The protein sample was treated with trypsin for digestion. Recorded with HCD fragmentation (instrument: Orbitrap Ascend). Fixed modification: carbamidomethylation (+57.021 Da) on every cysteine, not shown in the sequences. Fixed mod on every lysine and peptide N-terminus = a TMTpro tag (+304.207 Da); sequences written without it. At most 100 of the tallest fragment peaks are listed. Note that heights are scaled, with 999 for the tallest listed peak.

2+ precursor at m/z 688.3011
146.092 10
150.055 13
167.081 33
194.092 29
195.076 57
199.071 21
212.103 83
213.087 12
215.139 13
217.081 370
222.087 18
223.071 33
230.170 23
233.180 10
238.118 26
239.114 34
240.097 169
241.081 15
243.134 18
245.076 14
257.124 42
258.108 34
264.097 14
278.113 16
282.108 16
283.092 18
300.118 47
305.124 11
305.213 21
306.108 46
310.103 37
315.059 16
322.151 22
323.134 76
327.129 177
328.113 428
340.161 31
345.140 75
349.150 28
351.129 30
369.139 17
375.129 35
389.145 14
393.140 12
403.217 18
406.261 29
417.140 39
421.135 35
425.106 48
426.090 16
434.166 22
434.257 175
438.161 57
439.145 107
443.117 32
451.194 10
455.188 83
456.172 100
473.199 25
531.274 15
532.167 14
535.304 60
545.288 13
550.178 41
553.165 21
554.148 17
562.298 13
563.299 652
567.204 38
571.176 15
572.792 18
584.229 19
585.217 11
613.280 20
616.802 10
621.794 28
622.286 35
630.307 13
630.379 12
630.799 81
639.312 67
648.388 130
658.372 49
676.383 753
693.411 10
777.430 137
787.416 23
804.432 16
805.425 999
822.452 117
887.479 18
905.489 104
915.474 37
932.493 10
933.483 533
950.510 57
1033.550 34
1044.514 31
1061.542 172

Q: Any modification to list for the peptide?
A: Yes, as follows: phosphorylation on T7.

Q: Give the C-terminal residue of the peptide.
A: Aspartate, D.

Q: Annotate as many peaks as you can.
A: internal EL-CO = 215.139, y2-H3PO4 = 217.081, internal EQ-H2O = 240.097, internal EL = 243.134, internal QQ = 257.124, internal EQ = 258.108, cleaved tag = 305.213, y2 = 315.059, y3-H3PO4 = 345.140, a1 = 406.261, y3-H2O = 425.106, y3-NH3 = 426.090, b1 = 434.257, y3 = 443.117, y4-H3PO4 = 473.199, a2 = 535.304, b2-H2O = 545.288, y4-H2O = 553.165, y4-NH3 = 554.148, b2 = 563.299, y4 = 571.176, precursor-H3PO4++ = 639.312, a3 = 648.388, b3-H2O = 658.372, b3 = 676.383, a4 = 777.430, b4-H2O = 787.416, b4 = 805.425, a5 = 905.489, b5-H2O = 915.474, b5 = 933.483, a6 = 1033.550, b6-NH3 = 1044.514, b6 = 1061.542

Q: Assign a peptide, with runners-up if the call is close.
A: EELEQQT[+79.9663]D, probability 99%

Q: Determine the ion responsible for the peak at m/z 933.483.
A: m/z 933.483 is b5: the first 5 residues (EELEQ), charge 1+.

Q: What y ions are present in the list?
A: y2, y3 and y4.